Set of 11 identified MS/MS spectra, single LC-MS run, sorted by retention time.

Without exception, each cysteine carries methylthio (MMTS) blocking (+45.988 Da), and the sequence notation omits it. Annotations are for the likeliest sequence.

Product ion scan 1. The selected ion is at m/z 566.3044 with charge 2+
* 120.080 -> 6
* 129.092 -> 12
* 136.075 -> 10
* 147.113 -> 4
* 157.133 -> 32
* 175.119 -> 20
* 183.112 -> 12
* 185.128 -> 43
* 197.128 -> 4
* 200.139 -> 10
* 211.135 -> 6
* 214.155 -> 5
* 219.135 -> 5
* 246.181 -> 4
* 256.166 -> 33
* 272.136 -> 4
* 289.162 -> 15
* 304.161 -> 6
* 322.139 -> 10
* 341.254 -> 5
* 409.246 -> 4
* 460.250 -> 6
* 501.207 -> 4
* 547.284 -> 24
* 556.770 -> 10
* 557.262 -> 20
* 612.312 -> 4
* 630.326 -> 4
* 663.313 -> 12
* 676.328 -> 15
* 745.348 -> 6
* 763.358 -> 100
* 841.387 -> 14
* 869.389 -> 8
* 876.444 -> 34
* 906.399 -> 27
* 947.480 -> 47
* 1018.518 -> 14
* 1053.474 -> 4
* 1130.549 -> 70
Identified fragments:
157.133 a2+
175.119 y1+
185.128 b2+
256.166 b3+
304.161 y2+
460.250 y4+
547.284 y5+
676.328 y6+
745.348 y7-H2O+
763.358 y7+
876.444 y8+
947.480 y9+
1018.518 y10+
Ranked matches:
1. LAAISESGVER - 0.99
Chemical formula: C47H82N14O18
Calculated mass: 1130.5932 Da
Error: +1.0 ppm
Bond coverage: 9 of 10
Residues the ladder does not order: G8-V9

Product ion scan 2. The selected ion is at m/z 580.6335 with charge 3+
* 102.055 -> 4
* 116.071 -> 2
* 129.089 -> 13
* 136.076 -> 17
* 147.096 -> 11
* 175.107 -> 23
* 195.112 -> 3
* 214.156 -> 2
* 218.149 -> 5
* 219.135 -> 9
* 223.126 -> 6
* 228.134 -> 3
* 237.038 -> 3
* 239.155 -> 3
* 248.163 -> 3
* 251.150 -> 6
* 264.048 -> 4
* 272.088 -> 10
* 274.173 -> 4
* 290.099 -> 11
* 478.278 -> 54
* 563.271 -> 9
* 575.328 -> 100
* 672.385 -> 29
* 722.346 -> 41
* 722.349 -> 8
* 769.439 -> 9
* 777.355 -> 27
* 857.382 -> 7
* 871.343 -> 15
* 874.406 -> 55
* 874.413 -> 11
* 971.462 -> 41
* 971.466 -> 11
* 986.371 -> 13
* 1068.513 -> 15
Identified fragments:
102.055 Imm-E
195.112 int. PP
228.134 int. VGA
251.150 b2+
478.278 b5+
575.328 b6+
672.385 b7+
769.439 b8+
777.355 y7+
857.382 y8-NH3+
874.406 y8+
971.462 y9+
1068.513 y10+
Ranked matches:
1. IHVGAPPPPPPMSSAER - 0.90
Chemical formula: C77H122N22O22S
Calculated mass: 1738.8825 Da
Error: -2.2 ppm
Bond coverage: 7 of 16
Residues the ladder does not order: I1-H2, V3-A5, P11-R17

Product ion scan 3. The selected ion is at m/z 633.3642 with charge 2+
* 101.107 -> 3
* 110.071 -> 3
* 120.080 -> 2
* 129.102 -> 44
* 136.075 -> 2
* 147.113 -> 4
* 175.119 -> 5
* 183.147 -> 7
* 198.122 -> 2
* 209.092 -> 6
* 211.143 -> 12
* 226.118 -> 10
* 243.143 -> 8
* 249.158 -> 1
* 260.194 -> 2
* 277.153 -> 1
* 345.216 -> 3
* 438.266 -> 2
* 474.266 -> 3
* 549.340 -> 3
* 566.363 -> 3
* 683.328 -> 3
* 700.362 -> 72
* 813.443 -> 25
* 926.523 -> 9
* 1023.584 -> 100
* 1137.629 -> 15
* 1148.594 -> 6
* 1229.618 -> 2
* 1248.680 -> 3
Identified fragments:
101.107 a1+
175.119 y1+
183.147 int. PL-CO
211.143 int. PL
226.118 b2-NH3+
243.143 b2+
438.266 int. NPLL
474.266 y4+
549.340 b5-NH3+
566.363 b5+
683.328 y6-NH3+
700.362 y6+
813.443 y7+
926.523 y8+
1023.584 y9+
1137.629 y10+
Ranked matches:
1. KNPLLPEEAVR - 0.99
Chemical formula: C56H96N16O17
Calculated mass: 1264.7139 Da
Error: -0.1 ppm
Bond coverage: 7 of 10
Residues the ladder does not order: P6-E7, E8-V10

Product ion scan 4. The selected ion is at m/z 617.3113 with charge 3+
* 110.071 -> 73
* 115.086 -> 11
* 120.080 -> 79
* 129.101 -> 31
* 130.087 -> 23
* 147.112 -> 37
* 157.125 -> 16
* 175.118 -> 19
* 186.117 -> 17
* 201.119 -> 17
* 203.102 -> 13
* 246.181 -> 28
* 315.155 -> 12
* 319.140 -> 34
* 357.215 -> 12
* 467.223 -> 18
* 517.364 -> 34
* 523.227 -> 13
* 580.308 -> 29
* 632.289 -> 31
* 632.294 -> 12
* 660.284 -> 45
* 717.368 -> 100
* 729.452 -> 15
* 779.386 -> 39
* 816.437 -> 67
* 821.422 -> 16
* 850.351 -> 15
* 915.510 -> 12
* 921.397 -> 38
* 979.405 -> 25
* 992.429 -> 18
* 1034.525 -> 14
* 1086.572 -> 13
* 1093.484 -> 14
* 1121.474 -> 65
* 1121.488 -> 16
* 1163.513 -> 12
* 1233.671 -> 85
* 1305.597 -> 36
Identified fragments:
110.071 Imm-H
115.086 a2+
120.080 Imm-F
129.101 y1-H2O+
130.087 y1-NH3+
147.112 y1+
246.181 y2+
357.215 y3-H2O+
523.227 b6+
632.289 a7+
660.284 b7+
729.452 y7+
921.397 b9+
992.429 b10+
1093.484 a11+
1121.474 b11+
1305.597 b13+
Ranked matches:
1. AAHDAGHFNAEIAAVEVK - 0.90
Chemical formula: C81H124N24O26
Calculated mass: 1848.9119 Da
Error: +0.1 ppm
Bond coverage: 8 of 17
Residues the ladder does not order: A1-G6, F8-N9, I12-A13, A14-E16
Likely co-fragmented peptide: FGNVVHLYER (2+), giving y1+ 175.118, b3+ 319.140, y3+ 467.223, y4+ 580.308, y5+ 717.368, y6+ 816.437, y7+ 915.510, y9+ 1086.572

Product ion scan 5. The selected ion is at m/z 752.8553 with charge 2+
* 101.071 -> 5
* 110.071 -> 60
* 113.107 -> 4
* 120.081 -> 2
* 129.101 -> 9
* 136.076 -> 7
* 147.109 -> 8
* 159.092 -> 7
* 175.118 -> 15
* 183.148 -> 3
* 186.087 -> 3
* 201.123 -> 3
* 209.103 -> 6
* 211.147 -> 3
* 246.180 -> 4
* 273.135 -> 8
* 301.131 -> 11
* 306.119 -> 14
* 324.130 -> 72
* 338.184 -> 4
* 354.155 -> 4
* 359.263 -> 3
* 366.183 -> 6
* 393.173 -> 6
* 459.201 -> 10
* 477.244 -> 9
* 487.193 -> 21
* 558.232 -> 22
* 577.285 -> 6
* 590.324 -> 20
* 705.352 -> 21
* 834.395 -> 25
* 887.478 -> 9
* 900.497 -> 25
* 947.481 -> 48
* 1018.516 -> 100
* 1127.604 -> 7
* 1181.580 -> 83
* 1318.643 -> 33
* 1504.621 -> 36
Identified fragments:
101.071 Imm-Q
110.071 Imm-H
136.076 Imm-Y
175.118 y1+
201.123 int. LS
209.103 int. AH
273.135 int. HY-CO
301.131 int. HY
306.119 b3-H2O+
324.130 b3+
459.201 a4+
477.244 y4+
487.193 b4+
558.232 b5+
590.324 y5+
705.352 y6+
834.395 y7+
947.481 y8+
1018.516 y9+
1181.580 y10+
1318.643 y11+
Ranked matches:
1. DAHYALEDLSQSR - 0.99
Chemical formula: C63H97N19O24
Calculated mass: 1503.6954 Da
Error: +0.4 ppm
Bond coverage: 9 of 12
Residues the ladder does not order: D1-A2, S10-S12

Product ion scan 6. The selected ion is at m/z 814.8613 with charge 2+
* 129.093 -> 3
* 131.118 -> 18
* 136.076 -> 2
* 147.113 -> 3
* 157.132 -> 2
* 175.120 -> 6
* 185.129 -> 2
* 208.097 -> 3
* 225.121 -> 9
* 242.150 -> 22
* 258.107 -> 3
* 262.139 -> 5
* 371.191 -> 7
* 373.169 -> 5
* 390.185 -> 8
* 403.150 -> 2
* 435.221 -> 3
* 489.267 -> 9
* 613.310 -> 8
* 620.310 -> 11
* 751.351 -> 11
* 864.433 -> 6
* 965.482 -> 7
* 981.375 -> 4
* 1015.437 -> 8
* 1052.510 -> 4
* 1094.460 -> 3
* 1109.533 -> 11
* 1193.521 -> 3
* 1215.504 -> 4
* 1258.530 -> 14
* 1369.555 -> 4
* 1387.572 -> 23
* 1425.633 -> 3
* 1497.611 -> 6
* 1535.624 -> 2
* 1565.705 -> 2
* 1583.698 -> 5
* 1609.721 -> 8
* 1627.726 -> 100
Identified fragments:
147.113 y1+
225.121 b2-NH3+
242.150 b2+
258.107 int. QE
262.139 y2+
371.191 b3+
373.169 y3-NH3+
489.267 y4+
620.310 y5+
751.351 y6+
864.433 y7+
965.482 y8+
1052.510 y9+
1109.533 y10+
1258.530 y11+
1369.555 y12-H2O+
1387.572 y12+
1497.611 y13-H2O+
Ranked matches:
1. LQECGSTLMMVQDK - 0.99
Chemical formula: C65H113N17O23S4
Calculated mass: 1627.7078 Da
Error: +0.1 ppm
Bond coverage: 11 of 13
Residues the ladder does not order: L1-Q2, V11-Q12

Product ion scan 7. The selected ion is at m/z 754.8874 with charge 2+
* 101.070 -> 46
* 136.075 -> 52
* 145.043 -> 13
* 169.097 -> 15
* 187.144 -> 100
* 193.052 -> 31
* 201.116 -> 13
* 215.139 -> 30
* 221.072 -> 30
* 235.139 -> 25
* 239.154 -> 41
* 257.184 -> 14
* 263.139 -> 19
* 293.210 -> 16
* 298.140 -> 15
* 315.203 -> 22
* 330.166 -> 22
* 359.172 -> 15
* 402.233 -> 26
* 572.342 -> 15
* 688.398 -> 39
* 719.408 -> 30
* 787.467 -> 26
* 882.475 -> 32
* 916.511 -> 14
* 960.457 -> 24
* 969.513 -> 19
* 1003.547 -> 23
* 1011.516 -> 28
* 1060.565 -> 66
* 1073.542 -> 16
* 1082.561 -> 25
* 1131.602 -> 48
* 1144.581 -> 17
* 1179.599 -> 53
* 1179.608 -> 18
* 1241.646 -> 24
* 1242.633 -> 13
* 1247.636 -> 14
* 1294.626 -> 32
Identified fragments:
136.075 Imm-Y
187.144 a2+
215.139 b2+
298.140 int. PAE
315.203 y3+
330.166 b3+
402.233 y4+
572.342 y6+
719.408 y7+
882.475 y8+
1011.516 y9+
1082.561 y10+
1179.608 y11+
1294.626 y12+
Ranked matches:
1. TLDPAEYFAVSPAK - 0.99
Chemical formula: C70H105N15O22
Calculated mass: 1507.7559 Da
Error: +2.9 ppm
Bond coverage: 9 of 13
Residues the ladder does not order: T1-L2, A9-V10, P12-K14

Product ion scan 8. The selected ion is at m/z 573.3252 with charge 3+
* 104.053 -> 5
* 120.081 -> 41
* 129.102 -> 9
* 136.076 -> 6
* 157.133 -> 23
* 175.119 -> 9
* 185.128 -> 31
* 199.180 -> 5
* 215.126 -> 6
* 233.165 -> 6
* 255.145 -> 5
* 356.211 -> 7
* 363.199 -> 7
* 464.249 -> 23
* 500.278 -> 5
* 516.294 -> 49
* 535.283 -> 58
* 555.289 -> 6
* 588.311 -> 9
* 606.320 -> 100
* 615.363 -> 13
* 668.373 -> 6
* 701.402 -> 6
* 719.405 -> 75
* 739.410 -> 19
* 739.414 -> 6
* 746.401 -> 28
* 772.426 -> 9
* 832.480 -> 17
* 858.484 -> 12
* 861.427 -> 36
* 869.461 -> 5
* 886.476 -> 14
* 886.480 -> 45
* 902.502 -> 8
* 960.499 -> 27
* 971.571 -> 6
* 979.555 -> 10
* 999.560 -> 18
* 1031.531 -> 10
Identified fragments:
120.081 Imm-F
157.133 int. IA-CO
175.119 y1+
185.128 int. IA
363.199 y3+
464.249 y4+
535.283 y5+
555.289 b5+
588.311 y6-H2O+
606.320 y6+
668.373 b6+
719.405 y7+
739.410 b7+
772.426 b15++
832.480 y8+
858.484 a8+
886.476 b8+
971.571 a9+
979.555 y9+
999.560 b9+
Ranked matches:
1. NPSKQIAFILAATSTR - 0.99
Chemical formula: C76H128N22O23
Calculated mass: 1716.9523 Da
Error: +0.9 ppm
Bond coverage: 10 of 15
Residues the ladder does not order: N1-Q5, S14-T15

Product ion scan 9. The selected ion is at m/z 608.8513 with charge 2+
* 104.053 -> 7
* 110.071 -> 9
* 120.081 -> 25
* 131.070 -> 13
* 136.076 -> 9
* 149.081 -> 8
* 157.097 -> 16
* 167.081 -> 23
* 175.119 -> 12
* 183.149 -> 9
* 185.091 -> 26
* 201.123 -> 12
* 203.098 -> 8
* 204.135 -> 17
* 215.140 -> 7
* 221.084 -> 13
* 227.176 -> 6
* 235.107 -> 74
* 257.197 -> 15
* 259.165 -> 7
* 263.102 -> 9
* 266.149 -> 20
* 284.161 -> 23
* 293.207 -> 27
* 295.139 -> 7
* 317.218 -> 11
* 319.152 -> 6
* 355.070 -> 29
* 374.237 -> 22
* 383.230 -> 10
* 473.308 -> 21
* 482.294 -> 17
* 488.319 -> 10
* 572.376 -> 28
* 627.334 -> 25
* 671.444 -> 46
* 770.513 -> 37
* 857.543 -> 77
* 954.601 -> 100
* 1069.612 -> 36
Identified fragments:
120.081 Imm-F
157.097 int. VG
167.081 int. PS-H2O
185.091 int. PS
204.135 y2+
235.107 a2+
263.102 b2+
266.149 int. PSV-H2O
284.161 int. PSV
317.218 y3+
374.237 y4+
383.230 int. PSVV
473.308 y5+
482.294 int. PSVVV
572.376 y6+
671.444 y7+
770.513 y8+
857.543 y9+
954.601 y10+
Ranked matches:
1. DFPSVVVVGLGK - 0.99
Chemical formula: C57H93N13O16
Calculated mass: 1215.6863 Da
Error: +1.4 ppm
Bond coverage: 9 of 11
Residues the ladder does not order: D1-F2, G11-K12

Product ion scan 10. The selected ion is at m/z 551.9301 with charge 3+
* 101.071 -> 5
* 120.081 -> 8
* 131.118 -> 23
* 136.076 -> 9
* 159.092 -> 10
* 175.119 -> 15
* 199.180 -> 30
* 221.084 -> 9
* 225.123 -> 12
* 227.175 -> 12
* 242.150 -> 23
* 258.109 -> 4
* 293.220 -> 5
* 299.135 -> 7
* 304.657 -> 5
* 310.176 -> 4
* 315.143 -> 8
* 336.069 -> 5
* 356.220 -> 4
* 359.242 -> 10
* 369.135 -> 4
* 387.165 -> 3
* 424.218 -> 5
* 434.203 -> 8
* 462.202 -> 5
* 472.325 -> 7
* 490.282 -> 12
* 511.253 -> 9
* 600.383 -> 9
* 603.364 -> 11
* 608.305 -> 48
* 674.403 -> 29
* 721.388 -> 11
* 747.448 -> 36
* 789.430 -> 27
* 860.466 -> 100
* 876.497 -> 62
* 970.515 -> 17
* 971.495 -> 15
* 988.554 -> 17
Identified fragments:
101.071 Imm-Q
136.076 Imm-Y
159.092 Imm-W
304.657 y5++
310.176 y2+
315.143 b2+
424.218 y3+
511.253 y4+
608.305 y5+
721.388 y6+
Ranked matches:
1. WQVCADAILPSNYK - 0.90
Chemical formula: C74H112N18O21S2
Calculated mass: 1652.7691 Da
Error: -0.4 ppm
Bond coverage: 6 of 13
Residues the ladder does not order: W1-Q2, V3-I8, Y13-K14

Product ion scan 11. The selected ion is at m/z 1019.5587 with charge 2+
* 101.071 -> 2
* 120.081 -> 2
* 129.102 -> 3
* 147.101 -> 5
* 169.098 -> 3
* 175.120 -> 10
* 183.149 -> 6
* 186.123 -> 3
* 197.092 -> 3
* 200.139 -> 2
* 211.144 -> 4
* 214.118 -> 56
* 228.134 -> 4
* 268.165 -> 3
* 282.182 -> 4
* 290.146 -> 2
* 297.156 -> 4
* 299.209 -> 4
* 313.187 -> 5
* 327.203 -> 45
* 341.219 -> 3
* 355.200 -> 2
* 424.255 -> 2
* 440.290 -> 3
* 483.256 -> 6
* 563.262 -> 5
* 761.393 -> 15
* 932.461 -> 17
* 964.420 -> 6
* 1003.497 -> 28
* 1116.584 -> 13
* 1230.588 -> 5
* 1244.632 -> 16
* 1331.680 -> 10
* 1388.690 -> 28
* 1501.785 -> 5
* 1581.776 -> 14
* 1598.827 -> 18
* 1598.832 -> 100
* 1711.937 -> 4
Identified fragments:
120.081 Imm-F
175.120 y1+
183.149 int. LP-CO
186.123 a2+
197.092 b2-NH3+
200.139 int. NI-CO
211.144 int. LP
214.118 b2+
228.134 int. NI
268.165 int. PLG
290.146 y2+
299.209 a3+
313.187 int. GAIA
327.203 b3+
341.219 int. NIL
355.200 int. PLGS
440.290 b4+
483.256 int. PLGSGA
761.393 y6+
932.461 y8+
1003.497 y9+
1116.584 y10+
1244.632 y12+
1331.680 y13+
1388.690 y14+
1501.785 y15+
1598.827 y16+
1711.937 y17+
Ranked matches:
1. VNILPLGSGAIAGNPFNIDR - 0.99
Chemical formula: C91H148N26O27
Calculated mass: 2037.1007 Da
Error: +1.0 ppm
Bond coverage: 13 of 19
Residues the ladder does not order: V1-N2, G9-A10, G13-N14, P15-I18

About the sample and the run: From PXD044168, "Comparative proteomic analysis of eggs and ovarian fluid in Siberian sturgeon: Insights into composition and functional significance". Sampled organism(s): Acipenser baerii. The proteins underwent trypsin digestion. Instrument | Orbitrap Exploris 480.